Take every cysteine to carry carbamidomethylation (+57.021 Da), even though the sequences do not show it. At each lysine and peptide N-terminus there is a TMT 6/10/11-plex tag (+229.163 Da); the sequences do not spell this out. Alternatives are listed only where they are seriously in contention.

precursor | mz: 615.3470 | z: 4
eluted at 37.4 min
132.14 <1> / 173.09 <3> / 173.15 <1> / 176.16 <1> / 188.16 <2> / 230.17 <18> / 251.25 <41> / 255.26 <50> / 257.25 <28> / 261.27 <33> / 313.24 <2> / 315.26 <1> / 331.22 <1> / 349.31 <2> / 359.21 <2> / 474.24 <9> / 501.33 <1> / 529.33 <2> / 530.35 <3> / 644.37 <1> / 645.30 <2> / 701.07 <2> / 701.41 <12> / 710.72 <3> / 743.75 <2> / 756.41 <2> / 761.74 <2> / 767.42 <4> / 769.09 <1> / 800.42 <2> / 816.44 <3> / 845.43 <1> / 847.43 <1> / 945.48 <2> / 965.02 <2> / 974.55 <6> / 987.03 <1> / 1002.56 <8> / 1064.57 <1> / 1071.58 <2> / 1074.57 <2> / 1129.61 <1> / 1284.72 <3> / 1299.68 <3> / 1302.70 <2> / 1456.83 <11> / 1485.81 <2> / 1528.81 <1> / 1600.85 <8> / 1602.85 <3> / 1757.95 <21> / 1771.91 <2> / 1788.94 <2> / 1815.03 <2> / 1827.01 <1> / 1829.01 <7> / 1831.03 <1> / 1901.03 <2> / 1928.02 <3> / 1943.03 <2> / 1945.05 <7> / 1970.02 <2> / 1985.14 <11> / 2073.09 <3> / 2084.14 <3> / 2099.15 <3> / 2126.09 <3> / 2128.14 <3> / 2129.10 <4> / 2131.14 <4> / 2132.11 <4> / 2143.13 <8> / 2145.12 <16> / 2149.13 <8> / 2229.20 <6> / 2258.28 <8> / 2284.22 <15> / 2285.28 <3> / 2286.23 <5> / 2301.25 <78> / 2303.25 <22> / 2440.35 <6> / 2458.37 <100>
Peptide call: EDGNKPGKEDGNKPG (90%)
Modifications: only the fixed ones | Elemental formula: C94[13C]16H180N24[15N]4O34 | Precursor mass error: -1.9 ppm | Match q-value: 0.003 | Protein: Immunoglobulin G-binding protein A (spa, P38507) | Organism: Staphylococcus aureus | Measured neutral mass: 2457.359 Da | Termini: one end was not made by the enzyme | Stretches of unproven order: G3-N4, P6-K8, G11-N12, P14-G15
Peak identities:
y2	173.09
y3	530.35
y5	701.41
y6	816.44
y7	945.48
y10	1456.83
y13	1985.14
b1	359.21
b2	474.24
b4	645.30
b5	1002.56
b10	1757.95
b12²⁺	965.02
y8-H2O	1284.72
a1	331.22
parent	2458.37
tag ion	230.17

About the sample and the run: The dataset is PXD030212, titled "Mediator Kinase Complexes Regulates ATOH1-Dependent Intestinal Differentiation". The sample was obtained from Mus musculus. Sample conditions: material: small intestinal organoids. The protease here was trypsin. The peptides were measured on Orbitrap Exploris 480.